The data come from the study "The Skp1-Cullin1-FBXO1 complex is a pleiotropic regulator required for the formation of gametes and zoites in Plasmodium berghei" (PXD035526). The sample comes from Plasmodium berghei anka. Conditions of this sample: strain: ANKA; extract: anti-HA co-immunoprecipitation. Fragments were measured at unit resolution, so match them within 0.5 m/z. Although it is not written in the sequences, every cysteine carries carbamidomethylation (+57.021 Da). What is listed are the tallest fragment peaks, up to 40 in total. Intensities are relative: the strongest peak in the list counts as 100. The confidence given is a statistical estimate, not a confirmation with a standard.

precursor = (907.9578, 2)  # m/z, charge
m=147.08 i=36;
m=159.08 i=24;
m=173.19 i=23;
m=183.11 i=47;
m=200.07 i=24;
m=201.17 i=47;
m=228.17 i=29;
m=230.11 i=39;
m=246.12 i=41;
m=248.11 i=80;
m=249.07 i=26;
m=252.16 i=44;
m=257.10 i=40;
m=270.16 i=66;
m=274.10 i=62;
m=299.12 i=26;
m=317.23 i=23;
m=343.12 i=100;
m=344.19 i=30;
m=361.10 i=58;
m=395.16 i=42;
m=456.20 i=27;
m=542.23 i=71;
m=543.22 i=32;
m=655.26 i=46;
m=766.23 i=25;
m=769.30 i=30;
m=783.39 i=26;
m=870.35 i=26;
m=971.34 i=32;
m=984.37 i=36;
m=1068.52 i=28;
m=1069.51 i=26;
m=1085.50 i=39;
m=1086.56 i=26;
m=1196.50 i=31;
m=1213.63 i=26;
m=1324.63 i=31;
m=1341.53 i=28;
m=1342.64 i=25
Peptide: ICSIQQNTTNIFFTK
Posterior probability: 99%
PTMs: only the fixed ones
Chemical formula: C80H127N21O25S
Precursor error: -1.2 ppm
Order not fixed by the main ion series: I1-C2
Fragment ions:
y1 147.08
y2-H2O 230.11
a2 246.12
y2 248.11
b2 274.10
b3-H2O 343.12
b3 361.10
y3 395.16
b4-H2O 456.20
y4 542.23
y4 13C 543.22
y5 655.26
y6 769.30
y7 870.35
y8 971.34
y9-NH3 1068.52
y9 1085.50
y9 13C 1086.56
y10 1213.63
y11 1341.53
y11 13C 1342.64